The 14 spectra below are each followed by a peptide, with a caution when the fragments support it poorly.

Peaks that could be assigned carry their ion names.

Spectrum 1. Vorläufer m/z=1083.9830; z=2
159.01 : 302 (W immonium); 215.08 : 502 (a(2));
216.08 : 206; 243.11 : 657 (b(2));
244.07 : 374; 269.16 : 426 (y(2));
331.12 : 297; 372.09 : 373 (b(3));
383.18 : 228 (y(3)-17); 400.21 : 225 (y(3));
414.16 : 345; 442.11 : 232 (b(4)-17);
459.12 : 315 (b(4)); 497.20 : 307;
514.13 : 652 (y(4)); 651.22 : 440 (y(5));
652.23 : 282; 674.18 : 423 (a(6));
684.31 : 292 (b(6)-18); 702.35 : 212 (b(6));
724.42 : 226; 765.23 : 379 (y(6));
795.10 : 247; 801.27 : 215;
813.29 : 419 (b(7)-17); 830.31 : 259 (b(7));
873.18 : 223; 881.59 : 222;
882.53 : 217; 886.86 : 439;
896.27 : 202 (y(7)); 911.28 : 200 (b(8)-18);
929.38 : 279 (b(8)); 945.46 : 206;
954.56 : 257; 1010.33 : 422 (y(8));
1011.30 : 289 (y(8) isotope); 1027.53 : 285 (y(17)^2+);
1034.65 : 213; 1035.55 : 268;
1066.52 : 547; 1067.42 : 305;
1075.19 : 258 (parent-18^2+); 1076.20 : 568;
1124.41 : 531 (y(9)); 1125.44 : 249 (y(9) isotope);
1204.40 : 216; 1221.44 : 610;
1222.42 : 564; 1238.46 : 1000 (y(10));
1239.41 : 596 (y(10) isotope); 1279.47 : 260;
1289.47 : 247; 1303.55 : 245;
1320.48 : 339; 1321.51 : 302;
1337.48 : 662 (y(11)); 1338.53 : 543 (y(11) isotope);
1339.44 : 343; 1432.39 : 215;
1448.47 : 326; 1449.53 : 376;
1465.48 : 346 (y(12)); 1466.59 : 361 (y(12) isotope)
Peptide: LEESGWQVNNNMNHNMNK(+8.01) (confident)
Intensity explained: 56% | Cleavages seen: 15 of 17

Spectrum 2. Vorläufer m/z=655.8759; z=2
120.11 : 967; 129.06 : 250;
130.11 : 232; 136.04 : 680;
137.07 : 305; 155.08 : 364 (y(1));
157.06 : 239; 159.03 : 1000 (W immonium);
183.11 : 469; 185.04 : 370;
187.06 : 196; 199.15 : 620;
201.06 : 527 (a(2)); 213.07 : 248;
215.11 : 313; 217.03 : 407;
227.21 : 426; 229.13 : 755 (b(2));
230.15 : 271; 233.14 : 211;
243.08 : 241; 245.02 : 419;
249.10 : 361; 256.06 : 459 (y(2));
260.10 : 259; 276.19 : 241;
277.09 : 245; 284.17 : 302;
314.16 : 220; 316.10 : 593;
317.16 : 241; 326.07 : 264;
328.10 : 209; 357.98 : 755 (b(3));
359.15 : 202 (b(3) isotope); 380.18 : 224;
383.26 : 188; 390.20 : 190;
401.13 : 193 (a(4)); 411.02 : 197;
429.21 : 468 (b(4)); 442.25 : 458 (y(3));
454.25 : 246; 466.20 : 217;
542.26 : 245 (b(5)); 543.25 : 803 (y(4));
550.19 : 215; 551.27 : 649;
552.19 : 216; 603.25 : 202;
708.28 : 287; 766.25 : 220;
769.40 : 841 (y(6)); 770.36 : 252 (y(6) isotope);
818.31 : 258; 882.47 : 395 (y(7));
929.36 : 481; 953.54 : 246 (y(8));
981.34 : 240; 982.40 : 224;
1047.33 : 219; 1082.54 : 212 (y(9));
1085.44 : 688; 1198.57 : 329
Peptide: IDEAILITWTK(+8.01) (confident)
Intensity explained: 35% | Cleavages seen: 8 of 10

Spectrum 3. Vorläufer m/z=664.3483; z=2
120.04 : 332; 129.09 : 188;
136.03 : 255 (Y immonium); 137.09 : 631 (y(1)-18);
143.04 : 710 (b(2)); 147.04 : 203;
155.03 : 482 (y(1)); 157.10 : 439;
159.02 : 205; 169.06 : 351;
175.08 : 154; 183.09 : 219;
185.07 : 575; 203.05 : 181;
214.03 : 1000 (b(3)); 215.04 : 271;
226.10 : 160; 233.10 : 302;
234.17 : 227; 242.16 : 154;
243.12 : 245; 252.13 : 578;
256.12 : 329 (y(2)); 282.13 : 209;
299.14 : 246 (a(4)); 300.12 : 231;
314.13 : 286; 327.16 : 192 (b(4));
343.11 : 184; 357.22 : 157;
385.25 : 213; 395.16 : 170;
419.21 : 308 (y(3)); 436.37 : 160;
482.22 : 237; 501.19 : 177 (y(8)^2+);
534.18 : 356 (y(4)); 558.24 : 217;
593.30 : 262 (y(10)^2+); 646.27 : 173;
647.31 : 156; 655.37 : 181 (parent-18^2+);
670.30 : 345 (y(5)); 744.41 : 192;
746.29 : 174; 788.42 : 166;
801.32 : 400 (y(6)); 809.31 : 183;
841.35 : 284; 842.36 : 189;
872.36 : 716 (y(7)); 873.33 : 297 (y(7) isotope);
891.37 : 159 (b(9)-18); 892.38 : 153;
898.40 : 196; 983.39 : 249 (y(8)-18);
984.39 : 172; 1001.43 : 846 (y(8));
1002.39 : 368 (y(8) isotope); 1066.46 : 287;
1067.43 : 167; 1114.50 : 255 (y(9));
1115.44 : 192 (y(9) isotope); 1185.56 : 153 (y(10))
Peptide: AAALEAMK(+8.01)DYTK(+8.01) (confident)
Intensity explained: 49% | Cleavages seen: 10 of 11

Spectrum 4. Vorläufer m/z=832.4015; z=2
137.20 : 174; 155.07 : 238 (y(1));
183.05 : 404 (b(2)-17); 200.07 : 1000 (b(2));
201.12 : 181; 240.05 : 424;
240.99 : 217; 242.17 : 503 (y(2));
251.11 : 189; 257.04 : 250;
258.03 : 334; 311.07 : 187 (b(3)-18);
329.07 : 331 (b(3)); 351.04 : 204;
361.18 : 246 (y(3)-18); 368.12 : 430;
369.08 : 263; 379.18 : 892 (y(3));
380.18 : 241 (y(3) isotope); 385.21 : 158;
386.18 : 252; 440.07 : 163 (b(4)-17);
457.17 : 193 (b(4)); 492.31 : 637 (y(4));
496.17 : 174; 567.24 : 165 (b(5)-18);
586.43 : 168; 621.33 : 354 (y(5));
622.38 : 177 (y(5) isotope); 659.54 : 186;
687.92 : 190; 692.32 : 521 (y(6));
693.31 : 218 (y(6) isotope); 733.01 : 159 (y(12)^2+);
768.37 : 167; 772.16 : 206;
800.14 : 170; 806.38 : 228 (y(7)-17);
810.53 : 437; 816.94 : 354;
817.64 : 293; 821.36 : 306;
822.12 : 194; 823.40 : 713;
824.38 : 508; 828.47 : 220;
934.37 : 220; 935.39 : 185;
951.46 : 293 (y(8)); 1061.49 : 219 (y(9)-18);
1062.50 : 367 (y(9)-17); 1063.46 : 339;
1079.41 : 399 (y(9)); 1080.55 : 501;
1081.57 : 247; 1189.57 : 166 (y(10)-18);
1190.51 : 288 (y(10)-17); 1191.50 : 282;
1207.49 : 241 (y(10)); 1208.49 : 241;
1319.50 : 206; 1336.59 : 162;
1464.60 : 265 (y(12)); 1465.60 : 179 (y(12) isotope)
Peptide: AQEQQQQMAELHSK(+8.01) (confident)
Intensity explained: 49% | Cleavages seen: 11 of 13

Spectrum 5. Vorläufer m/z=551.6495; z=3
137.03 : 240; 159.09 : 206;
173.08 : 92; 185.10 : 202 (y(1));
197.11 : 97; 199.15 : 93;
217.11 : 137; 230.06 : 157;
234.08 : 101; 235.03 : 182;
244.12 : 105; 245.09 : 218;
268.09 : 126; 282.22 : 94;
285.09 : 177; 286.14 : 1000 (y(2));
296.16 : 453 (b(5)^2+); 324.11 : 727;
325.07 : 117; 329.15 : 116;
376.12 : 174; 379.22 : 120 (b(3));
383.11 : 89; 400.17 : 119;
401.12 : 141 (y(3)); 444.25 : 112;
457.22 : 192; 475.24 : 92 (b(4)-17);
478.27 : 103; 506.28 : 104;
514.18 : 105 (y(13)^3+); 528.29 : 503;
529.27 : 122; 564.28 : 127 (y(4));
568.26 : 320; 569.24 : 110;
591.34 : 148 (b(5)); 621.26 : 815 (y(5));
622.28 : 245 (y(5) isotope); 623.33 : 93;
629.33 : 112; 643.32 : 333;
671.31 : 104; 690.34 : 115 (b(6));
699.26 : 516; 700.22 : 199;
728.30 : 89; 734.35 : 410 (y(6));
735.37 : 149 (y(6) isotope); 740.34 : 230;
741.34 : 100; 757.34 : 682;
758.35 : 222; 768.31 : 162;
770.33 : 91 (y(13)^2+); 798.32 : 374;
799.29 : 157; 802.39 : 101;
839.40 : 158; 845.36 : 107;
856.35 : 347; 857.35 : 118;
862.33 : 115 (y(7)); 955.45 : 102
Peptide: IK(+8.01)ELVVTQLGYDTR(+10.01) (confident)
Intensity explained: 32% | Cleavages seen: 11 of 13

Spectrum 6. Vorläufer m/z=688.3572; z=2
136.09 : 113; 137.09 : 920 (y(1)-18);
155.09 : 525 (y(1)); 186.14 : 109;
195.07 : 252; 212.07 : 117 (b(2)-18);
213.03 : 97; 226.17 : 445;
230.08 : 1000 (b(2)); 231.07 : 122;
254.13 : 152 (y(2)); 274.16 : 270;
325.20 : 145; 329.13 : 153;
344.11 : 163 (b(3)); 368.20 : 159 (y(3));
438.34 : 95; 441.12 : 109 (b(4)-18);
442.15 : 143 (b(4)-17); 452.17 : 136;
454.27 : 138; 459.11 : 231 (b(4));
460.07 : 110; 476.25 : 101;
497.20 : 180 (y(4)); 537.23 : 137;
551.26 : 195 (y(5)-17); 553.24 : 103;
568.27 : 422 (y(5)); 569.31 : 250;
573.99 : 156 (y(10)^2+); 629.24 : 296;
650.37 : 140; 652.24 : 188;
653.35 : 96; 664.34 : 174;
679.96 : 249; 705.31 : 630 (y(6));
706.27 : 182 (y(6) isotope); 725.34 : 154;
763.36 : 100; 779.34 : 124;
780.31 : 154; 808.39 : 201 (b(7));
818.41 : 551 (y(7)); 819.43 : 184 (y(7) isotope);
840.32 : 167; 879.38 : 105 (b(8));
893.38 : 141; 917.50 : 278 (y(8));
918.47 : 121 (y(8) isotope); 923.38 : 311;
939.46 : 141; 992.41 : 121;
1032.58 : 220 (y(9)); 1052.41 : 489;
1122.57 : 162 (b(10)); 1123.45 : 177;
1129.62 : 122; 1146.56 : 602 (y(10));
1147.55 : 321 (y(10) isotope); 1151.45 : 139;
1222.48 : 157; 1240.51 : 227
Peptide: TQNDVLHAENVK(+8.01) (confident)
Intensity explained: 55% | Cleavages seen: 10 of 11

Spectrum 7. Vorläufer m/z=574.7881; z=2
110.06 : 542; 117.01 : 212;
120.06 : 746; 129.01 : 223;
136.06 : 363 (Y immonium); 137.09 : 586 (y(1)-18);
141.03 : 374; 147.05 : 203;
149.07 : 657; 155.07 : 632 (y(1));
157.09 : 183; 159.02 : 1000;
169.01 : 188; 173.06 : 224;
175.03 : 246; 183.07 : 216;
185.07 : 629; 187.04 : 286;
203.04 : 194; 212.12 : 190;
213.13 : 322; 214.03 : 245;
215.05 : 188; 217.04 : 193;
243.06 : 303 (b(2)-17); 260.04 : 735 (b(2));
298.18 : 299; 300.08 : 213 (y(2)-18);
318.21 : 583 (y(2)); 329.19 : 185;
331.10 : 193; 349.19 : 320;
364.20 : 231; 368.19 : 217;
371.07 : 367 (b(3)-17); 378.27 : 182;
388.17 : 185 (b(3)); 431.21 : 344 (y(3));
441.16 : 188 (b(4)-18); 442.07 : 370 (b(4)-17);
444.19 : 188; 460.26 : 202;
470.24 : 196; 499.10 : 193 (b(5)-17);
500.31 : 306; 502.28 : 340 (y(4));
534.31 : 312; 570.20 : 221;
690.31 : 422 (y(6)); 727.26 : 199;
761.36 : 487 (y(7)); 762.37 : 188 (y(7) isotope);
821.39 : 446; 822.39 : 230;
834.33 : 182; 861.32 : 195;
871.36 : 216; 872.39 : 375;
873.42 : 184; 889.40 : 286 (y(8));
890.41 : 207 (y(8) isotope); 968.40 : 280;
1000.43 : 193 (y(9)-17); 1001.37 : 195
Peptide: MQQAGMALYK(+8.01) (confident)
Intensity explained: 36% | Cleavages seen: 7 of 9

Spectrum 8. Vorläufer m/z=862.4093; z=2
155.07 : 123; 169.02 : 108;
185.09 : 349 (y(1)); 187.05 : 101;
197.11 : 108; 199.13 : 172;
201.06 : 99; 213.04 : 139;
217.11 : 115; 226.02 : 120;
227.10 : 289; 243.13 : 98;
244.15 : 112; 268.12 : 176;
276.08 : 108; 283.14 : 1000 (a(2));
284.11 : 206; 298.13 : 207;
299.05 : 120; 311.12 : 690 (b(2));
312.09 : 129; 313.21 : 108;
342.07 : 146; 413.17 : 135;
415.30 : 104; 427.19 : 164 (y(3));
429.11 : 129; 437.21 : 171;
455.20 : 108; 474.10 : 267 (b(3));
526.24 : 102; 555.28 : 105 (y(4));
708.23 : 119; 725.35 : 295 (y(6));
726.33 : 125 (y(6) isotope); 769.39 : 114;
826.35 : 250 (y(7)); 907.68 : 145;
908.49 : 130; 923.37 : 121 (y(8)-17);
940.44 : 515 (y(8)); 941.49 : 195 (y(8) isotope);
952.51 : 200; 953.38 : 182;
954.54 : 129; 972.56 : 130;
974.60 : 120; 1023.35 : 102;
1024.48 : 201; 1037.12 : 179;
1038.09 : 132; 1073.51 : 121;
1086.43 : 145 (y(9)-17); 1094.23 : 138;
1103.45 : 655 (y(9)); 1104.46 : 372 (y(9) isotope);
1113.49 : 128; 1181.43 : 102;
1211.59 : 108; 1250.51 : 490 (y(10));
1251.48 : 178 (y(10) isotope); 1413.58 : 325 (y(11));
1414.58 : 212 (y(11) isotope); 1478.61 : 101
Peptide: YFYFYNTGLQNQR(+10.01) (confident)
Intensity explained: 51% | Cleavages seen: 9 of 12

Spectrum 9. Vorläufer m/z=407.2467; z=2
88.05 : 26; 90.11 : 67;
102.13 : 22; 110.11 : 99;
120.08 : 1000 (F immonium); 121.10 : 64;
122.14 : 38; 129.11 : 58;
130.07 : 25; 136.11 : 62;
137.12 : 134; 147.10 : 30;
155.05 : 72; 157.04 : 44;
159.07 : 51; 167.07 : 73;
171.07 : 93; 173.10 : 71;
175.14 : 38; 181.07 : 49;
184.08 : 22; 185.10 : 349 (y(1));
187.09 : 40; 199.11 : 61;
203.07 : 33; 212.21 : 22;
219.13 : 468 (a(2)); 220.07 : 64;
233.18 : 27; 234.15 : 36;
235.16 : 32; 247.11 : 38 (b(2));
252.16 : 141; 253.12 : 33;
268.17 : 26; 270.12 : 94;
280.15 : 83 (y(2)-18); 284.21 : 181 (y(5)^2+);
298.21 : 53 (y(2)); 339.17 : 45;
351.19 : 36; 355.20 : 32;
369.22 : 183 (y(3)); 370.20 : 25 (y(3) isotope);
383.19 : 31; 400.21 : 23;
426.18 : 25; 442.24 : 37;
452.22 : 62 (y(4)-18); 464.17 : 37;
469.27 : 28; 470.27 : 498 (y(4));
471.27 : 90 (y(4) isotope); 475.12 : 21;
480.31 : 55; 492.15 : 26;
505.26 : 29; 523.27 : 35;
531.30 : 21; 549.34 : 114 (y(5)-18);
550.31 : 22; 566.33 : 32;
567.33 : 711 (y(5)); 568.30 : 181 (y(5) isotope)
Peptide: VFPTALR(+10.01) (confident)
Intensity explained: 64% | Cleavages seen: 5 of 6

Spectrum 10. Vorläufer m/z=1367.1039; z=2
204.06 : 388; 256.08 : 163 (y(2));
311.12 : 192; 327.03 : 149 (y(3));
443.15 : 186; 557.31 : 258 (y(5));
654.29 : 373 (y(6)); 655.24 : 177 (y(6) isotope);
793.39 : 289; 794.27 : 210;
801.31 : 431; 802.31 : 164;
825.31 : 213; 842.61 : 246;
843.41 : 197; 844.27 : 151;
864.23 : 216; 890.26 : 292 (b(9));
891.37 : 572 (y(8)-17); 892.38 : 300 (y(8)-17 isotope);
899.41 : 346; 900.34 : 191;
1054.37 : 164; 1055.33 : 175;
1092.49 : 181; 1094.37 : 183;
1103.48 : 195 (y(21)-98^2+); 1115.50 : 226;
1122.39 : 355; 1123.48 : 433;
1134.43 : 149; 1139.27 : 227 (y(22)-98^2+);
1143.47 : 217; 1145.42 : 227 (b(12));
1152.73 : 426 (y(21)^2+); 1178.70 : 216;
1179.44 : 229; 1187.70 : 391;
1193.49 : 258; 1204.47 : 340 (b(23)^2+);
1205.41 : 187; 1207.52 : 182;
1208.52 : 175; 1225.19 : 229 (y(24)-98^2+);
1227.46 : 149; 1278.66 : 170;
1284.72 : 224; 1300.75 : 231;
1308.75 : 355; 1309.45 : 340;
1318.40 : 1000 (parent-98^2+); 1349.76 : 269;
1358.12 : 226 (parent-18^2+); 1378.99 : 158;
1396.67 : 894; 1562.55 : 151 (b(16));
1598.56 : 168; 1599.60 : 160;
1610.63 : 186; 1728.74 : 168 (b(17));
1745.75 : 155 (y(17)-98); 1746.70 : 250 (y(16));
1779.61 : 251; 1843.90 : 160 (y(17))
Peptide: GEGDAPFSEPGTTSTQR(+10.01)PSS(+79.97)PETATK(+8.01) (leaning); alternatively GEGDAPFSEPGTTSTQR(+10.01)PS(+79.97)SPETATK(+8.01) (doubtful)

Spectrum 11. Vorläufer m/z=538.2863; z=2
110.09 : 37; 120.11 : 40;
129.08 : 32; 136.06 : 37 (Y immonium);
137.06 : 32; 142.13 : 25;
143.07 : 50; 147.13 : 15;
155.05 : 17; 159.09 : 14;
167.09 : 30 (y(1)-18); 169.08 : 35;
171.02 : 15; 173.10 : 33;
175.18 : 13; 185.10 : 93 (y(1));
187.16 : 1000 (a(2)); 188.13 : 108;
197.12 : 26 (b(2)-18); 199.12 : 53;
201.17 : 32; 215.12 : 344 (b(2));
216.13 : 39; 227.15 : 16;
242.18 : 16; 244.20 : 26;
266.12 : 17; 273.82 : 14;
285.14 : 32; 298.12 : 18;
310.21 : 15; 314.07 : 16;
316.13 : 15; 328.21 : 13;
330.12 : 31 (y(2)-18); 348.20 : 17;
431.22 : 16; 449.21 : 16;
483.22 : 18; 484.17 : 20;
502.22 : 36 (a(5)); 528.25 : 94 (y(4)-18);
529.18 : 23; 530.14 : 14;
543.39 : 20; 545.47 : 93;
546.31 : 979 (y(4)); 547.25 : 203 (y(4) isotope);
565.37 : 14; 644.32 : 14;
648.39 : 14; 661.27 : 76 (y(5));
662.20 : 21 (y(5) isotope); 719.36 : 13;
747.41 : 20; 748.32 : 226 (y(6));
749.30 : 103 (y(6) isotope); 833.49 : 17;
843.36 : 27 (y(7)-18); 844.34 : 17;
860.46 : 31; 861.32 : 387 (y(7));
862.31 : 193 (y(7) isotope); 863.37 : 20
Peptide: TLLSDPTYR(+10.01) (confident)
Intensity explained: 77% | Cleavages seen: 5 of 8

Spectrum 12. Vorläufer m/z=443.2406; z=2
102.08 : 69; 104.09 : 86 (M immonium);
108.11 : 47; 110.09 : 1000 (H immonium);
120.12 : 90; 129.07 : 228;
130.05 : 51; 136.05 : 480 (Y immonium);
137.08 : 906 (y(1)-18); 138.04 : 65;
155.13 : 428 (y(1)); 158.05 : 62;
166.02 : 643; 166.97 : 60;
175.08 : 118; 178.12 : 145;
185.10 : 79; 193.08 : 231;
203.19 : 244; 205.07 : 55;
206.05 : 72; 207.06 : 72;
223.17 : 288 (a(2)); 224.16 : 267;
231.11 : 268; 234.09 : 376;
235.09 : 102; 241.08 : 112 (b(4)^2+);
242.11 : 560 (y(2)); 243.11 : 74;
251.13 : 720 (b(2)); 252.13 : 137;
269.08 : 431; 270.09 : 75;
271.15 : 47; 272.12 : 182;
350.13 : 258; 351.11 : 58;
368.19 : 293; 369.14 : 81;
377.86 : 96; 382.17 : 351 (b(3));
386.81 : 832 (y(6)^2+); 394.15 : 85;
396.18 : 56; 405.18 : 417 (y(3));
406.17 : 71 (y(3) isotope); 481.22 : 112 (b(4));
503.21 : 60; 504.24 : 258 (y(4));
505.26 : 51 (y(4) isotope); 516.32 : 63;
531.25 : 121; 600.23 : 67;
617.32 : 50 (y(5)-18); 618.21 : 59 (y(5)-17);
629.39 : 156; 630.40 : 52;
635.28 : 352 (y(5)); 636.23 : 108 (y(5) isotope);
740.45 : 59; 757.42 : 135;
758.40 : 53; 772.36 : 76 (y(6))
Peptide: IHMVYSK(+8.01) (confident)
Intensity explained: 55% | Cleavages seen: 6 of 6

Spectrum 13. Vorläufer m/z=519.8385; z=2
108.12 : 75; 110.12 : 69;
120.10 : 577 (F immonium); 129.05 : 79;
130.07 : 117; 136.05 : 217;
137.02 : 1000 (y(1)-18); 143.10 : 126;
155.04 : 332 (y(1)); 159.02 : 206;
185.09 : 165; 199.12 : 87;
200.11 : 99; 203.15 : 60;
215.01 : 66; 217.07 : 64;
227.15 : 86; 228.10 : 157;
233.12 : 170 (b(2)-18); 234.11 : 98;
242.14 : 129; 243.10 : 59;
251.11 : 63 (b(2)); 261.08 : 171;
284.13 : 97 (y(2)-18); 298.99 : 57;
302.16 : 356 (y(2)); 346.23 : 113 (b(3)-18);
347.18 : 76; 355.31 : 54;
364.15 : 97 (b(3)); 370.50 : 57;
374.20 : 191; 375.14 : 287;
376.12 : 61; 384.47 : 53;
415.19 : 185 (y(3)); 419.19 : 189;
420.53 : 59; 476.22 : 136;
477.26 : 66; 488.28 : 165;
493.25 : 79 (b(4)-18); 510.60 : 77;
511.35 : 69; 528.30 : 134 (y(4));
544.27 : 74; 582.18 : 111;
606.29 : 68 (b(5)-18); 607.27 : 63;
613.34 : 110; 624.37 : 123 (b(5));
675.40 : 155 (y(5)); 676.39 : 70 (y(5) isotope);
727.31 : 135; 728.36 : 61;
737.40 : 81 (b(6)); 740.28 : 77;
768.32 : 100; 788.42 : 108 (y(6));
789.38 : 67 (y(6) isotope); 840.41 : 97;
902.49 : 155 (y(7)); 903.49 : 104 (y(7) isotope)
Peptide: K(+8.01)NIFLLFK(+8.01) (confident)
Intensity explained: 48% | Cleavages seen: 7 of 7

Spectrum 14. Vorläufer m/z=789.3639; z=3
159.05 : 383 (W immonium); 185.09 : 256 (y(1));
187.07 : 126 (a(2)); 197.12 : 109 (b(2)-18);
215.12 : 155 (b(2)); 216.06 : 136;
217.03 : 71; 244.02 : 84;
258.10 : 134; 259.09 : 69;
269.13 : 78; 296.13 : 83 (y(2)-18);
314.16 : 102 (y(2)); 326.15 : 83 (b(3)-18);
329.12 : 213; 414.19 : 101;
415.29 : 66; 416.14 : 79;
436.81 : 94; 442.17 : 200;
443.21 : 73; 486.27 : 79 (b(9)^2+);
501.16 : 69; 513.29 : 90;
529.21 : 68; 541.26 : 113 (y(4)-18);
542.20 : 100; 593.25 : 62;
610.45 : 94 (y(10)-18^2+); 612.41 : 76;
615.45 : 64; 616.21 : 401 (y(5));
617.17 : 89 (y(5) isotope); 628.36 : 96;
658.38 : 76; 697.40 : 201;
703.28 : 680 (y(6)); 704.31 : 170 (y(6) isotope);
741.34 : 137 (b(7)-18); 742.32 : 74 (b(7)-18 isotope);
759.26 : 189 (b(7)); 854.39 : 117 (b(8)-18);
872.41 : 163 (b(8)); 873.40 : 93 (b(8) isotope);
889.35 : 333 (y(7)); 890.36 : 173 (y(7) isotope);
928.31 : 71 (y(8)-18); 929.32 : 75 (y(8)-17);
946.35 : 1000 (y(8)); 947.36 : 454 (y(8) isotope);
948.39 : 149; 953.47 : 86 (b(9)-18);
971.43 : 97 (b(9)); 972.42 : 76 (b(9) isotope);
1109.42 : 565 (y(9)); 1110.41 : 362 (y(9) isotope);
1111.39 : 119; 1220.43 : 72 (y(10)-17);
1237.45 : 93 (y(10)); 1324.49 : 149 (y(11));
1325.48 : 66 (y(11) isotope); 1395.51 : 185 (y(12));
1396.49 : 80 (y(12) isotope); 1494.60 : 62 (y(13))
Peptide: LTESPC(+57.02)ALVASQYGWSGNMER(+10.01) (confident)
Intensity explained: 75% | Cleavages seen: 13 of 20

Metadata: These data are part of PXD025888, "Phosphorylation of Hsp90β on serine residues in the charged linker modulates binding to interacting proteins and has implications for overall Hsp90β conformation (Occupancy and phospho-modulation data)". The biological source of the sample is Homo sapiens. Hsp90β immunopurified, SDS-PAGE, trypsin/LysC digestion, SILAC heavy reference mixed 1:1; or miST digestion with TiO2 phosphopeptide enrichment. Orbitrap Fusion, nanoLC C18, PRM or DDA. The experiment used Orbitrap Fusion as its mass spectrometer. Low-resolution MS/MS; allow 0.5 m/z on fragment masses.